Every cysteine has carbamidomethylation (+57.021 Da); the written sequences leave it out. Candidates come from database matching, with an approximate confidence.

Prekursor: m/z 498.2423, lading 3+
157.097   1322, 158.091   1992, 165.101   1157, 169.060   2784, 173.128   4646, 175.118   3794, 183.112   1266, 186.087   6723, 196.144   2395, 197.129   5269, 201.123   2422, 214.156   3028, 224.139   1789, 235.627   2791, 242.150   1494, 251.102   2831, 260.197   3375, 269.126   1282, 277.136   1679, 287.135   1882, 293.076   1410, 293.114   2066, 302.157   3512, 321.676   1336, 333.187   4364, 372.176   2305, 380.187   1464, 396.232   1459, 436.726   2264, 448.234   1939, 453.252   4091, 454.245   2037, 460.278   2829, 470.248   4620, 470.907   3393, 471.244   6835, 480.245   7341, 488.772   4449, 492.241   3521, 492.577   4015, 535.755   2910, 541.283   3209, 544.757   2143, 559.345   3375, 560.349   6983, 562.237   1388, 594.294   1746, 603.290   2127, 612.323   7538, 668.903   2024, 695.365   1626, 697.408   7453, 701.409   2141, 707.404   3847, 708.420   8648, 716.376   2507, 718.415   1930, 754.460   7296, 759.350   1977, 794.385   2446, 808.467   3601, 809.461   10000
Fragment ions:
y6	612.32
y9(2+)	480.25
y4	470.25
y3	333.19
p-NH3(3+)	492.58
y1	175.12
p-H2O(3+)	492.24
y5	541.28
a2	214.16
y10-H2O(2+)	535.76
y4(2+)	235.63
y8(2+)	436.73
y10(2+)	544.76
y1-NH3	158.09
y7	759.35
b2-H2O	224.14
b2	242.15
y7(2+)	380.19
Ranking:
1) QLYESLM(ox)AAHASR (confidence 0.99)
PTMs: oxidation on M7
Elemental formula: C63H101N19O21S
Precursor mass error: -6.0 ppm
Explained intensity: 29%
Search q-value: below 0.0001

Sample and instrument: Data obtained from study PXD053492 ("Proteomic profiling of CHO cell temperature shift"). Organism of origin: Cricetulus griseus. The study asks how lowering culture temperature changes the proteome of a monoclonal antibody-producing CHO-K1 cell line. Shake-flask cultures were grown at 37 °C, and after 48 h some flasks were shifted to 31 °C while the others stayed at 37 °C. Cells were sampled for label-free LC-MS/MS proteomics. Conditions of this sample: strain: CHO-K1 (monoclonal antibody producing); material: cells; medium: SFM-II; treatment: 37 °C (no shift). Peptides were generated by digestion with trypsin. The peptide ions were fragmented by HCD; the mass spectrometer was Orbitrap Eclipse.